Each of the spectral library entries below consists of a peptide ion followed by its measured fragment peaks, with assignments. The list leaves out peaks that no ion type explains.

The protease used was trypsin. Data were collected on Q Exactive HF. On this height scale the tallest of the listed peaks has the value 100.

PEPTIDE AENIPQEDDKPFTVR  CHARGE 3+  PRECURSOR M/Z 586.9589
201.09(100%) [b2]|619.36(93%) [y5]|173.09(79%) [a2]|315.13(65%) [b3]|
226.12(63%) [int(PQ)]|747.46(60%) [y6]|175.12(41%) [y1]|1106.56(39%) [y9]|
198.12(30%) [int(PQ-CO)]|120.08(28%) [imm. F]|666.33(21%) [y11(2+)]|183.11(21%) [int(TV-H2O)]|
862.47(20%) [y7]|977.50(17%) [y8]|244.09(17%) [int(EN)]|201.12(16%) [int(TV)]|
355.16(15%) [int(PQE)]|226.08(15%) [int(EN-H2O)]|1234.58(12%) [y10]
Estimated probability: 0.99